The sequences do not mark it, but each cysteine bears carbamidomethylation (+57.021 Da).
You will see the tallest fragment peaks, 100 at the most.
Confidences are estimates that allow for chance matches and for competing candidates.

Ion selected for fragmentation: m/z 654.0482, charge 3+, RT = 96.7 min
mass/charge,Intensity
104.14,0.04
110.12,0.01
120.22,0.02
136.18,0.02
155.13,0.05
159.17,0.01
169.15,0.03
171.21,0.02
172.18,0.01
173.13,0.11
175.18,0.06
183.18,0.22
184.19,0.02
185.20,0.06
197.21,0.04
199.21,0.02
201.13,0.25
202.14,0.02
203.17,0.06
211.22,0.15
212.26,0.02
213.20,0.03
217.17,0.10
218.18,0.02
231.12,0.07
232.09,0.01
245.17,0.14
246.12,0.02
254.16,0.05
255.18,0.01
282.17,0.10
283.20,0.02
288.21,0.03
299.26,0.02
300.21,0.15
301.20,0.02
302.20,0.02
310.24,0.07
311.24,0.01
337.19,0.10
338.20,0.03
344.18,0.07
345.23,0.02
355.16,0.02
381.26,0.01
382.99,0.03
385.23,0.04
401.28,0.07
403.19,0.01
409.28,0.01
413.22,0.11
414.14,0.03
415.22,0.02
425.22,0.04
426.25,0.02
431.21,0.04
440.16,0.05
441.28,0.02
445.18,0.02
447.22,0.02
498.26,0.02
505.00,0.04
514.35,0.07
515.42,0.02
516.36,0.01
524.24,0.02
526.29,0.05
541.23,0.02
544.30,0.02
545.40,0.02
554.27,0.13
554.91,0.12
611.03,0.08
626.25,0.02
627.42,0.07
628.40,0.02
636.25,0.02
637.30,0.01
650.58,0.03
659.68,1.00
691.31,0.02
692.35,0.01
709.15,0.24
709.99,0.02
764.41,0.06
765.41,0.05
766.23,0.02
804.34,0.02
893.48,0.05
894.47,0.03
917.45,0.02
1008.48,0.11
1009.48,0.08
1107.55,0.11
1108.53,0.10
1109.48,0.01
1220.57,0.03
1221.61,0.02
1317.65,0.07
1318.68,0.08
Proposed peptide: EAVMIVPIVDEHLILIR
Confidence in the match: secure, 99%
Share of listed intensity explained: 60%
Peaks accounted for:
- y1, 175.18
- y2, 288.21
- y3, 401.28
- y4, 514.35
- y5, 627.42
- y6, 764.41
- y8, 1008.48
- y8^3, 337.19
- y9, 1107.55
- y9^2, 554.27
- y10, 1220.57
- y11, 1317.65
- y11^2, 659.68
- y12^2, 709.15
- b2, 201.13
- b3, 300.21
- b4, 431.21
- b5, 544.30
- b2-18, 183.18
- b3-18, 282.17
- b4-18, 413.22
- b5-18, 526.29
- a2, 173.13
- immonium M, 104.14
- b4-18 iso1, 414.14
- y4 iso1, 515.42
- y5 iso1, 628.40
- y8 iso1, 1009.48
- y9 iso1, 1108.53
- y10 iso1, 1221.61

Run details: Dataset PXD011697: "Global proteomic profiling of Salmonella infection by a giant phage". Taxon: Salmonella phage SPN3US. enzyme=trypsin. The spectra were recorded on Orbitrap Fusion Lumos. Fragments were measured at unit resolution, so match them within 0.5 m/z.